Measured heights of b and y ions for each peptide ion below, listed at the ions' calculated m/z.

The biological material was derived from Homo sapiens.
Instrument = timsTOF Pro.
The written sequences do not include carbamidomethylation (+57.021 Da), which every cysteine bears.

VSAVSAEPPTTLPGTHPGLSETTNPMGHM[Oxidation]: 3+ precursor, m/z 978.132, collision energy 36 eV
258.145 = 5 b3
357.213 = 39 b4
444.245 = 43 b5
515.282 = 44 b6
588.227 = 37 y5
644.325 = 100 b7
702.270 = 17 y6
741.378 = 26 b8
890.393 = 48 y17(2+)
904.365 = 18 y8
1040.526 = 29 b11
1096.509 = 54 y21(2+)
1145.036 = 67 y22(2+)
1245.075 = 53 y24(2+)
1288.591 = 7 y25(2+)

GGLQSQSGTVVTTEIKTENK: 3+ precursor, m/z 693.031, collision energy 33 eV
261.156 = 48 y2
356.193 = 44 b4
390.198 = 40 y3
443.225 = 30 b5
481.761 = 65 y8(2+)
491.246 = 19 y4
532.285 = 81 y9(2+)
571.283 = 10 b6
581.819 = 29 y10(2+)
619.341 = 47 y5
631.354 = 39 y11(2+)
658.315 = 24 b7
710.388 = 19 y13(2+)
715.337 = 4 b8
732.425 = 32 y6
753.904 = 100 y14(2+)
817.933 = 8 y15(2+)
844.447 = 32 b17(2+)
861.449 = 48 y16(2+)
861.468 = 40 y7
925.479 = 37 y17(2+)
962.515 = 34 y8
1014.521 = 10 b11
1063.563 = 26 y9
1162.631 = 26 y10

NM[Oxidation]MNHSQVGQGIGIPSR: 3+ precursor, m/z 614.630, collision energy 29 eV
359.204 = 35 y3
393.126 = 2 b3
430.163 = 18 b7(2+)
472.288 = 10 y4
507.169 = 11 b4
508.208 = 18 b9(2+)
529.309 = 100 y5
572.237 = 12 b10(2+)
600.748 = 34 b11(2+)
642.393 = 28 y6
644.228 = 18 b5
668.360 = 9 y13(2+)
699.415 = 23 y7
731.260 = 2 b6
790.902 = 17 y15(2+)
827.473 = 12 y8
834.385 = 13 b16(2+)
859.319 = 16 b7
884.495 = 28 y9
958.387 = 8 b8
983.563 = 14 y10
1015.408 = 17 b9
1143.467 = 6 b10
1200.488 = 13 b11

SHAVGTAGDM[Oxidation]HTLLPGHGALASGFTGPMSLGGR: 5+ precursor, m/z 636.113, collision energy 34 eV
225.098 = 54 b2
289.162 = 89 y3
296.135 = 70 b3
395.204 = 70 b4
402.246 = 80 y4
472.201 = 85 b10(2+)
489.278 = 100 y5
591.254 = 21 b12(2+)
620.318 = 70 y6
647.796 = 62 b13(2+)
704.338 = 88 b14(2+)
717.371 = 44 y7
774.393 = 54 y8
849.904 = 66 b17(2+)
875.440 = 45 y9
943.394 = 61 b10
1005.994 = 61 b21(2+)
1080.453 = 40 b11

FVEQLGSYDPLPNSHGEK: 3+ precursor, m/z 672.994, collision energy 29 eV
247.144 = 42 b2
333.177 = 44 y3
376.187 = 47 b3
384.685 = 56 y7(2+)
470.236 = 62 y4
489.754 = 91 y9(2+)
504.245 = 63 b4
547.267 = 55 y10(2+)
557.268 = 31 y5
617.329 = 87 b5
628.799 = 77 y11(2+)
671.311 = 42 y6
674.351 = 77 b6
700.826 = 71 y13(2+)
757.368 = 58 y14(2+)
761.383 = 37 b7
768.363 = 54 y7
821.397 = 15 y15(2+)
881.448 = 40 y8
885.918 = 62 y16(2+)
924.446 = 30 b8
935.453 = 60 y17(2+)
935.934 = 100 b17(2+)
978.500 = 50 y9
1039.473 = 62 b9
1093.527 = 32 y10
1343.623 = 29 y12
1400.644 = 7 y13

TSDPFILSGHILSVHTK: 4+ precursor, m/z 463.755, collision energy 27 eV
304.114 = 60 b3
484.288 = 36 y4
539.804 = 92 y10(2+)
548.235 = 87 b5
571.320 = 71 y5
652.888 = 100 y12(2+)
661.319 = 69 b6
684.404 = 45 y6
774.948 = 57 y14(2+)
797.488 = 43 y7
934.547 = 85 y8

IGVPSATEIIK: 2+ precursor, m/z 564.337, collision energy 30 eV
260.197 = 21 y2
270.181 = 17 b3
373.281 = 22 y3
502.324 = 26 y4
603.371 = 12 y5
674.408 = 22 y6
755.393 = 15 b8
761.440 = 16 y7
858.493 = 100 y8
1014.583 = 12 y10

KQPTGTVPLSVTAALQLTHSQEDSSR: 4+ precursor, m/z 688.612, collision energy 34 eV
307.169 = 44 b6(2+)
349.183 = 28 y3
361.159 = 17 y6(2+)
405.229 = 34 b8(2+)
455.261 = 16 b4
464.210 = 29 y4
473.205 = 25 y8(2+)
505.287 = 29 b10(2+)
512.283 = 29 b5
523.729 = 28 y9(2+)
580.271 = 34 y10(2+)
593.253 = 19 y5
605.346 = 27 b12(2+)
613.330 = 41 b6
644.300 = 34 y11(2+)
676.383 = 24 b14(2+)
700.842 = 27 y12(2+)
712.399 = 100 b7
721.311 = 17 y6
732.925 = 18 b15(2+)
736.360 = 27 y13(2+)
771.879 = 30 y14(2+)
808.343 = 8 y7
809.452 = 27 b8
822.403 = 78 y15(2+)
871.937 = 20 y16(2+)
915.453 = 18 y17(2+)
922.536 = 22 b9
945.402 = 16 y8
971.995 = 23 y18(2+)
1009.568 = 31 b10
1020.521 = 25 y19(2+)
1046.450 = 22 y9
1108.636 = 20 b11
1159.534 = 9 y10
1280.721 = 7 b13

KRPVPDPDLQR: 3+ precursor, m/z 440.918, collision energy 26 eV
314.674 = 100 y5(2+)
481.325 = 31 b4
531.289 = 73 y4
628.341 = 88 y5
1036.542 = 38 y9